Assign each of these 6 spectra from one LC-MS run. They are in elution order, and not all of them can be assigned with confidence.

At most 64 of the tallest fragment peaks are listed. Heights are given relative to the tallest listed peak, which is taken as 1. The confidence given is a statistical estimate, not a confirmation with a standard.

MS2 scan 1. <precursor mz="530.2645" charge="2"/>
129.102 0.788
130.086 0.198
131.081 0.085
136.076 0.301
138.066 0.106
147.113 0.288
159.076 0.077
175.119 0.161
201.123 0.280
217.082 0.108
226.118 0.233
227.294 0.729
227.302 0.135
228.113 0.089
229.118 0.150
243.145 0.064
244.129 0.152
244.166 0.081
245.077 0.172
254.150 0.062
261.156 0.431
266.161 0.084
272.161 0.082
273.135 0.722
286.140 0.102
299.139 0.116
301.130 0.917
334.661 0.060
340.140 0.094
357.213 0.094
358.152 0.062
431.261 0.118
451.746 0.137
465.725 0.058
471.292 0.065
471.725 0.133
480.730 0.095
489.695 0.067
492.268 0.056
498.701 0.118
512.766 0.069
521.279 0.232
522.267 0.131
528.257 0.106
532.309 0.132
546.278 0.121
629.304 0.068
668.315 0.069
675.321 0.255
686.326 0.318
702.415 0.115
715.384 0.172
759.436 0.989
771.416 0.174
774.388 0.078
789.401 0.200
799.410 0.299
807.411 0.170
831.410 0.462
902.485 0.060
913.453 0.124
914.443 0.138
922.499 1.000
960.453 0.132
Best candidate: VQ[Deamidated]GVEFSHR (confidence 0.90)
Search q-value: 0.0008 | Measured neutral mass: 1058.514 Da
Fragment annotation:
129.102 0.788 = n/a
130.086 0.198 = n/a
131.081 0.085 = n/a
136.076 0.301 = n/a
138.066 0.106 = n/a
147.113 0.288 = n/a
159.076 0.077 = n/a
175.119 0.161 = y1
201.123 0.280 = a2
217.082 0.108 = n/a
226.118 0.233 = n/a
227.294 0.729 = n/a
227.302 0.135 = n/a
228.113 0.089 = n/a
229.118 0.150 = b2
243.145 0.064 = n/a
244.129 0.152 = n/a
244.166 0.081 = n/a
245.077 0.172 = n/a
254.150 0.062 = n/a
261.156 0.431 = n/a
266.161 0.084 = n/a
272.161 0.082 = n/a
273.135 0.722 = n/a
286.140 0.102 = b3
299.139 0.116 = n/a
301.130 0.917 = n/a
334.661 0.060 = n/a
340.140 0.094 = n/a
357.213 0.094 = n/a
358.152 0.062 = n/a
431.261 0.118 = n/a
451.746 0.137 = n/a
465.725 0.058 = n/a
471.292 0.065 = n/a
471.725 0.133 = y8-18^2
480.730 0.095 = y8^2
489.695 0.067 = n/a
492.268 0.056 = n/a
498.701 0.118 = n/a
512.766 0.069 = n/a
521.279 0.232 = n/a
522.267 0.131 = n/a
528.257 0.106 = n/a
532.309 0.132 = n/a
546.278 0.121 = y4
629.304 0.068 = n/a
668.315 0.069 = n/a
675.321 0.255 = y5
686.326 0.318 = n/a
702.415 0.115 = n/a
715.384 0.172 = n/a
759.436 0.989 = n/a
771.416 0.174 = n/a
774.388 0.078 = y6
789.401 0.200 = n/a
799.410 0.299 = n/a
807.411 0.170 = n/a
831.410 0.462 = y7
902.485 0.060 = n/a
913.453 0.124 = n/a
914.443 0.138 = n/a
922.499 1.000 = n/a
960.453 0.132 = y8

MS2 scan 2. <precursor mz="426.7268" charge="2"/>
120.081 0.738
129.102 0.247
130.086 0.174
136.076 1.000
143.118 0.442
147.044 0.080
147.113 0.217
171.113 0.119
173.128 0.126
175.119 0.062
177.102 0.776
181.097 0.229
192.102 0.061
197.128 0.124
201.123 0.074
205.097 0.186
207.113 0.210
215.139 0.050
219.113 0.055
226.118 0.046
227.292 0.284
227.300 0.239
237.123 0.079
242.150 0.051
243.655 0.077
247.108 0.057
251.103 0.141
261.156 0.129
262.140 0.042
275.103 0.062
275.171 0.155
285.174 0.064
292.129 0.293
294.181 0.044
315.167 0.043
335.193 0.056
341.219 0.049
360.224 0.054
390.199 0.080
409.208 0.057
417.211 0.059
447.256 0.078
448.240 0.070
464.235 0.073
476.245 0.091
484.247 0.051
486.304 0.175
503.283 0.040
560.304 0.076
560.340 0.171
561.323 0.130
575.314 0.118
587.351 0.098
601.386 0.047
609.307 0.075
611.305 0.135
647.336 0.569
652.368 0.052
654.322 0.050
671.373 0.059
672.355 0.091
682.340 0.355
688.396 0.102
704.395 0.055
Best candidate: GLAFESTK (confidence 0.75)
Measured neutral mass: 851.439 Da
Fragment annotation:
120.081 0.738 = F immonium
129.102 0.247 = y1-18
130.086 0.174 = y1-17
136.076 1.000 = n/a
143.118 0.442 = a2
147.044 0.080 = n/a
147.113 0.217 = y1
171.113 0.119 = b2
173.128 0.126 = n/a
175.119 0.062 = n/a
177.102 0.776 = n/a
181.097 0.229 = n/a
192.102 0.061 = n/a
197.128 0.124 = n/a
201.123 0.074 = n/a
205.097 0.186 = n/a
207.113 0.210 = n/a
215.139 0.050 = n/a
219.113 0.055 = n/a
226.118 0.046 = n/a
227.292 0.284 = n/a
227.300 0.239 = n/a
237.123 0.079 = n/a
242.150 0.051 = b3
243.655 0.077 = n/a
247.108 0.057 = n/a
251.103 0.141 = n/a
261.156 0.129 = n/a
262.140 0.042 = n/a
275.103 0.062 = n/a
275.171 0.155 = n/a
285.174 0.064 = n/a
292.129 0.293 = n/a
294.181 0.044 = n/a
315.167 0.043 = n/a
335.193 0.056 = y3
341.219 0.049 = n/a
360.224 0.054 = n/a
390.199 0.080 = n/a
409.208 0.057 = n/a
417.211 0.059 = n/a
447.256 0.078 = n/a
448.240 0.070 = n/a
464.235 0.073 = y4
476.245 0.091 = n/a
484.247 0.051 = n/a
486.304 0.175 = n/a
503.283 0.040 = n/a
560.304 0.076 = n/a
560.340 0.171 = n/a
561.323 0.130 = n/a
575.314 0.118 = n/a
587.351 0.098 = n/a
601.386 0.047 = n/a
609.307 0.075 = n/a
611.305 0.135 = y5
647.336 0.569 = n/a
652.368 0.052 = n/a
654.322 0.050 = n/a
671.373 0.059 = n/a
672.355 0.091 = n/a
682.340 0.355 = y6
688.396 0.102 = n/a
704.395 0.055 = n/a

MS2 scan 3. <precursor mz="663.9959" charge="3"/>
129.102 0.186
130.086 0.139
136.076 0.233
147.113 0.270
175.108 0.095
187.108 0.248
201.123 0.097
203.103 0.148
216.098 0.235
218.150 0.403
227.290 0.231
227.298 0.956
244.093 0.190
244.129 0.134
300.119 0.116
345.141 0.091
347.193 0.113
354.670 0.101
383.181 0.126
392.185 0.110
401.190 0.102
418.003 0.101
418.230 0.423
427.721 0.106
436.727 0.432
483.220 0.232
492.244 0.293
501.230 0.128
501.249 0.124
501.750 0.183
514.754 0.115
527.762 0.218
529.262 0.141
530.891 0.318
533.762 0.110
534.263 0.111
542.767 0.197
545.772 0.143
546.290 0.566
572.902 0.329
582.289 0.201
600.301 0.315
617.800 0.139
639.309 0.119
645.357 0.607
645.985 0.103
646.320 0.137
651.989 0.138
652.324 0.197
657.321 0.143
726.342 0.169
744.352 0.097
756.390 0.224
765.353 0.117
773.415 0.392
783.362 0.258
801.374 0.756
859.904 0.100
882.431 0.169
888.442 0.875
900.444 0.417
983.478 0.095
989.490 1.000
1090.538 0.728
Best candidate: EGK[Carboxymethyl]QVGSGVTTDQVQAEAK (confidence 0.70)
Measured neutral mass: 1988.966 Da
Fragment annotation:
129.102 0.186 = y1-18
130.086 0.139 = y1-17
136.076 0.233 = n/a
147.113 0.270 = y1
175.108 0.095 = int TT-28
187.108 0.248 = n/a
201.123 0.097 = y2-17
203.103 0.148 = int TT
216.098 0.235 = int DQ-28
218.150 0.403 = y2
227.290 0.231 = n/a
227.298 0.956 = n/a
244.093 0.190 = int DQ
244.129 0.134 = int GK[Carboxymethyl]
300.119 0.116 = n/a
345.141 0.091 = int TDQ
347.193 0.113 = y3
354.670 0.101 = n/a
383.181 0.126 = n/a
392.185 0.110 = b8-18^2
401.190 0.102 = b8^2
418.003 0.101 = n/a
418.230 0.423 = y4
427.721 0.106 = n/a
436.727 0.432 = n/a
483.220 0.232 = b4-18
492.244 0.293 = b10-18^2
501.230 0.128 = b4
501.249 0.124 = b10^2
501.750 0.183 = n/a
514.754 0.115 = n/a
527.762 0.218 = n/a
529.262 0.141 = y5-17
530.891 0.318 = n/a
533.762 0.110 = n/a
534.263 0.111 = n/a
542.767 0.197 = b11-18^2
545.772 0.143 = y10^2
546.290 0.566 = y5
572.902 0.329 = n/a
582.289 0.201 = b5-18
600.301 0.315 = b5
617.800 0.139 = n/a
639.309 0.119 = b6-18
645.357 0.607 = y6
645.985 0.103 = n/a
646.320 0.137 = n/a
651.989 0.138 = n/a
652.324 0.197 = n/a
657.321 0.143 = b6
726.342 0.169 = b7-18
744.352 0.097 = b7
756.390 0.224 = y7-17
765.353 0.117 = n/a
773.415 0.392 = y7
783.362 0.258 = b8-18
801.374 0.756 = b8
859.904 0.100 = n/a
882.431 0.169 = b9-18
888.442 0.875 = y8
900.444 0.417 = b9
983.478 0.095 = b10-18
989.490 1.000 = y9
1090.538 0.728 = y10

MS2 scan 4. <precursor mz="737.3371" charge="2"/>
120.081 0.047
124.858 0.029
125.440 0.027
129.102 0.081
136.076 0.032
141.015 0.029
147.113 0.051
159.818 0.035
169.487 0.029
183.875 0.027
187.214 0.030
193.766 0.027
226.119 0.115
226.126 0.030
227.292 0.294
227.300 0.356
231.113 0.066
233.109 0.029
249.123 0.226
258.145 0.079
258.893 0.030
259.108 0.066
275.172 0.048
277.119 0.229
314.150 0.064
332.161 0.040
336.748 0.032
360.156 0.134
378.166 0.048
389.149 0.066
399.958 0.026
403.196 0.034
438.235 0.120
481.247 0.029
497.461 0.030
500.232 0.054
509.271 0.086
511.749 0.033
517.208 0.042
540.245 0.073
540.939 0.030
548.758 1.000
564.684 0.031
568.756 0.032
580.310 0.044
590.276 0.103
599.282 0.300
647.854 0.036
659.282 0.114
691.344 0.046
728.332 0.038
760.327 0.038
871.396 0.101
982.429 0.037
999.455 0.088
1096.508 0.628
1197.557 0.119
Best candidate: EFTPQM[Dioxidation]QAAYQK (confidence 0.90)
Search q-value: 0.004 | Measured neutral mass: 1472.660 Da
Fragment annotation:
120.081 0.047 = F immonium
124.858 0.029 = n/a
125.440 0.027 = n/a
129.102 0.081 = y1-18
136.076 0.032 = Y immonium
141.015 0.029 = n/a
147.113 0.051 = y1
159.818 0.035 = n/a
169.487 0.029 = n/a
183.875 0.027 = n/a
187.214 0.030 = n/a
193.766 0.027 = n/a
226.119 0.115 = int PQ
226.126 0.030 = n/a
227.292 0.294 = n/a
227.300 0.356 = n/a
231.113 0.066 = n/a
233.109 0.029 = n/a
249.123 0.226 = a2
258.145 0.079 = y2-17
258.893 0.030 = n/a
259.108 0.066 = b2-18
275.172 0.048 = y2
277.119 0.229 = b2
314.150 0.064 = n/a
332.161 0.040 = n/a
336.748 0.032 = n/a
360.156 0.134 = b3-18
378.166 0.048 = b3
389.149 0.066 = int PQM[Dioxidation]
399.958 0.026 = n/a
403.196 0.034 = n/a
438.235 0.120 = y3
481.247 0.029 = n/a
497.461 0.030 = n/a
500.232 0.054 = y8^2
509.271 0.086 = y4
511.749 0.033 = n/a
517.208 0.042 = int PQM[Dioxidation]Q
540.245 0.073 = y9-17^2
540.939 0.030 = n/a
548.758 1.000 = y9^2
564.684 0.031 = n/a
568.756 0.032 = n/a
580.310 0.044 = y5
590.276 0.103 = y10-18^2
599.282 0.300 = y10^2
647.854 0.036 = n/a
659.282 0.114 = int PQM[Dioxidation]QAA
691.344 0.046 = y6-17
728.332 0.038 = parent-18^2
760.327 0.038 = n/a
871.396 0.101 = y7
982.429 0.037 = y8-17
999.455 0.088 = y8
1096.508 0.628 = y9
1197.557 0.119 = y10

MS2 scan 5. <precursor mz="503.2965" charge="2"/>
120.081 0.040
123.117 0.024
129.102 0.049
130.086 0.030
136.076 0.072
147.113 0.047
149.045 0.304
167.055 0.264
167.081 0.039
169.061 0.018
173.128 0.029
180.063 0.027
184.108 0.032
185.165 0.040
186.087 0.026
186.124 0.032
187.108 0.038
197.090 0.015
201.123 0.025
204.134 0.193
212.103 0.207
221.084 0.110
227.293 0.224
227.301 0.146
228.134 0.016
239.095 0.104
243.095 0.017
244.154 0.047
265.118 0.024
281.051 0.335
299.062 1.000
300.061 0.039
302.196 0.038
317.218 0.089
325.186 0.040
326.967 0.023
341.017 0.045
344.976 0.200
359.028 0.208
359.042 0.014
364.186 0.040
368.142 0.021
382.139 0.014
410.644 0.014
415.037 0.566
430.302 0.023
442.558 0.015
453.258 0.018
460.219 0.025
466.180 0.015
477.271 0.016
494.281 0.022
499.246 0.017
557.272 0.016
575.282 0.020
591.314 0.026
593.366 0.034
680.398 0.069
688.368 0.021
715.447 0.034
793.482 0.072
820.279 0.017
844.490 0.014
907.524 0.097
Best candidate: PNLSYIIGK isolated at M+1 (confidence 0.90)
Measured neutral mass: 1004.578 Da (M+1 peak)
Fragment annotation:
120.081 0.040 = n/a
123.117 0.024 = n/a
129.102 0.049 = y1-18
130.086 0.030 = y1-17
136.076 0.072 = Y immonium
147.113 0.047 = y1
149.045 0.304 = n/a
167.055 0.264 = n/a
167.081 0.039 = n/a
169.061 0.018 = n/a
173.128 0.029 = n/a
180.063 0.027 = n/a
184.108 0.032 = a2
185.165 0.040 = n/a
186.087 0.026 = n/a
186.124 0.032 = y2-18
187.108 0.038 = y2-17
197.090 0.015 = n/a
201.123 0.025 = n/a
204.134 0.193 = y2
212.103 0.207 = b2
221.084 0.110 = n/a
227.293 0.224 = n/a
227.301 0.146 = n/a
228.134 0.016 = n/a
239.095 0.104 = n/a
243.095 0.017 = n/a
244.154 0.047 = n/a
265.118 0.024 = n/a
281.051 0.335 = n/a
299.062 1.000 = n/a
300.061 0.039 = n/a
302.196 0.038 = n/a
317.218 0.089 = y3
325.186 0.040 = b3
326.967 0.023 = n/a
341.017 0.045 = n/a
344.976 0.200 = n/a
359.028 0.208 = n/a
359.042 0.014 = n/a
364.186 0.040 = int LSY
368.142 0.021 = n/a
382.139 0.014 = n/a
410.644 0.014 = n/a
415.037 0.566 = n/a
430.302 0.023 = y4
442.558 0.015 = n/a
453.258 0.018 = n/a
460.219 0.025 = n/a
466.180 0.015 = n/a
477.271 0.016 = int LSYI
494.281 0.022 = parent-17^2
499.246 0.017 = n/a
557.272 0.016 = b5-18
575.282 0.020 = b5
591.314 0.026 = n/a
593.366 0.034 = y5
680.398 0.069 = y6
688.368 0.021 = b6
715.447 0.034 = n/a
793.482 0.072 = y7
820.279 0.017 = n/a
844.490 0.014 = n/a
907.524 0.097 = y8

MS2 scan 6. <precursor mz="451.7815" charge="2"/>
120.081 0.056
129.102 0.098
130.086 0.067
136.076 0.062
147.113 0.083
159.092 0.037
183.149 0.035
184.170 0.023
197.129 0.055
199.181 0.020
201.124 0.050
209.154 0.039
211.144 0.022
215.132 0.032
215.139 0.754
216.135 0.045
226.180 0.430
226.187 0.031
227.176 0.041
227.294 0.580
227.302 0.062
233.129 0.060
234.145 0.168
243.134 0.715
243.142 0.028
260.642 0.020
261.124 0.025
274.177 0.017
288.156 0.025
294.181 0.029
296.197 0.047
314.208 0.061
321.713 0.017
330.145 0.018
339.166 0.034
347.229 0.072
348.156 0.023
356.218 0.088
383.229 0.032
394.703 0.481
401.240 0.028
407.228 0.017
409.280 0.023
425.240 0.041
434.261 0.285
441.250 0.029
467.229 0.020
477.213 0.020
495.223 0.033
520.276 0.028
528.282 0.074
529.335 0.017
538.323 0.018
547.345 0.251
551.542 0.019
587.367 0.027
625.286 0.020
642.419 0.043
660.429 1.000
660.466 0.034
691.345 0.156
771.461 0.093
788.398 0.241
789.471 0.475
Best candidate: LEILSISK (confidence 0.50); or LELLSLSK (confidence 0.50)
Leucine and isoleucine cannot be told apart here.
Measured neutral mass: 901.548 Da
Fragment annotation, assuming the first:
120.081 0.056 = n/a
129.102 0.098 = y1-18
130.086 0.067 = y1-17
136.076 0.062 = n/a
147.113 0.083 = y1
159.092 0.037 = n/a
183.149 0.035 = n/a
184.170 0.023 = n/a
197.129 0.055 = n/a
199.181 0.020 = int IL-28
201.124 0.050 = int LS
209.154 0.039 = n/a
211.144 0.022 = n/a
215.132 0.032 = n/a
215.139 0.754 = a2
216.135 0.045 = y2-18
226.180 0.430 = n/a
226.187 0.031 = n/a
227.176 0.041 = int IL
227.294 0.580 = n/a
227.302 0.062 = n/a
233.129 0.060 = n/a
234.145 0.168 = y2
243.134 0.715 = b2
243.142 0.028 = n/a
260.642 0.020 = n/a
261.124 0.025 = n/a
274.177 0.017 = y5^2
288.156 0.025 = int SIS
294.181 0.029 = n/a
296.197 0.047 = int ILS-18
314.208 0.061 = int ILS
321.713 0.017 = y6-18^2
330.145 0.018 = n/a
339.166 0.034 = n/a
347.229 0.072 = y3
348.156 0.023 = n/a
356.218 0.088 = b3
383.229 0.032 = n/a
394.703 0.481 = n/a
401.240 0.028 = int LSIS
407.228 0.017 = n/a
409.280 0.023 = n/a
425.240 0.041 = n/a
434.261 0.285 = y4
441.250 0.029 = n/a
467.229 0.020 = n/a
477.213 0.020 = n/a
495.223 0.033 = n/a
520.276 0.028 = n/a
528.282 0.074 = n/a
529.335 0.017 = y5-18
538.323 0.018 = b5-18
547.345 0.251 = y5
551.542 0.019 = n/a
587.367 0.027 = n/a
625.286 0.020 = n/a
642.419 0.043 = y6-18
660.429 1.000 = y6
660.466 0.034 = n/a
691.345 0.156 = n/a
771.461 0.093 = y7-18
788.398 0.241 = n/a
789.471 0.475 = y7

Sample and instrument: Sample: Homo sapiens. Carotid endarterectomy specimens from symptomatic and asymptomatic patients were dissected into the maximally diseased plaque zone and adjacent marginal zones. Extracellular vesicles were isolated from each region and profiled by label-free proteomics alongside a subset of intact tissues. The aim is to see how the plaque vesicle proteome differs by symptom status and tissue region. Protease used: trypsin. Instrument: Orbitrap Exploris 480 (fragmentation by HCD).